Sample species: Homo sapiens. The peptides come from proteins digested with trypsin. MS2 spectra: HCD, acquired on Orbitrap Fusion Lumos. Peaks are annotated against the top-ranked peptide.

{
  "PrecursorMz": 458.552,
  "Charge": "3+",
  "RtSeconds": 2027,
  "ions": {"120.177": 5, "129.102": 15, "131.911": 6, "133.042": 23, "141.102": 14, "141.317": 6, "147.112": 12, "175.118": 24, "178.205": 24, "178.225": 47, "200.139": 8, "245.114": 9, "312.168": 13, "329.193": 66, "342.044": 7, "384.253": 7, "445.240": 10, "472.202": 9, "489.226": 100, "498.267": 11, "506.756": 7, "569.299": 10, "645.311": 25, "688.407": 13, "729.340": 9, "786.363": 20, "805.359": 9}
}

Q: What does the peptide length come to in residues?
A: Its length is 12 residues.

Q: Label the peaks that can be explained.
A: 175.118 [y1]; 329.193 [y3]; 489.226 [y4]; 245.114 [y4^2+]; 645.311 [y6]; 805.359 [y7]; 498.267 [b4]; 569.299 [b5]; 729.340 [b6]; 786.363 [b7]; 312.168 [y3-NH3]; 472.202 [y4-NH3]; 141.102 [a2]; 133.042 [C(cam) immonium]

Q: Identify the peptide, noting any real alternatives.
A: APK[+114.0429]SAC[+57.0215]GVC[+57.0215]PGR
Match confidence: very high
Could also be: none

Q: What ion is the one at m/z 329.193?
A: What appears at m/z 329.193 is y3, namely the last 3 residues (PGR), charge 1+.

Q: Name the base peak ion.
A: At m/z 489.226: y4, corresponding to the last 4 residues (CPGR), charge 1+.

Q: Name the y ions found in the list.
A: y1, y3, y4, y6 and y7.

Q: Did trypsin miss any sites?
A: No, none.